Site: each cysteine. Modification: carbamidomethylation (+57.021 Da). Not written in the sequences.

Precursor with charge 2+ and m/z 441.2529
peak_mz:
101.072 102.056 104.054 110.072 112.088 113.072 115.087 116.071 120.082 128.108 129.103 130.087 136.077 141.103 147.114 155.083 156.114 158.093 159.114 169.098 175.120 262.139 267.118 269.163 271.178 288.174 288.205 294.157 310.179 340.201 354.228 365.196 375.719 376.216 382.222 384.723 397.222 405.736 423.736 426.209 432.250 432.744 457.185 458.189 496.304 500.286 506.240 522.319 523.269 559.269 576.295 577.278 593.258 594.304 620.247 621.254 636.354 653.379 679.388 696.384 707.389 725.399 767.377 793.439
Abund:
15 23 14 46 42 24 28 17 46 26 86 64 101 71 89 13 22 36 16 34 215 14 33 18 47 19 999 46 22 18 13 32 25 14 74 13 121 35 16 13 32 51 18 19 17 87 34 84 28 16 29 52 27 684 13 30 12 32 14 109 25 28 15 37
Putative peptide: APGRPDLR, probability 98%
Mods: none; Chemical formula: C37H64N14O11; Calculated mass: 880.4879 Da; Share of listed intensity explained: 71%; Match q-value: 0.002; Species: Bombyx mori; Neutral mass: 880.491 Da; Termini: one end was not made by the enzyme; Residues whose order the peaks leave open: G3-R4, P5-D6
Interpreted peaks: imm(R-NH3) 112.088, a2 141.103, PG internal 155.083, y1-NH3 158.093, b2 169.098, y1 175.120, y2-NH3 271.178, y2 288.205, a4 354.228, b4-NH3 365.196, b4 382.222, y7-NH3^2 397.222, y7^2 405.736, GRPD internal 426.209, p-H2O^2 432.250, p-NH3^2 432.744, y4 500.286, PGRPD internal 523.269, b6-H2O 576.295, b6-NH3 577.278, b6 594.304, PGRPDL internal 636.354, y6-NH3 696.384, b7 707.389, y7-NH3 793.439

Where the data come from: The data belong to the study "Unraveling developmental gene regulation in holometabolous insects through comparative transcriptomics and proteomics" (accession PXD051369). Sample from Bombyx mori. Conditions of this sample: material: whole animal; time: egg, freshly laid (white); stage: egg. Digestion of the proteins employed trypsin. Acquired on Orbitrap Exploris 480 with HCD.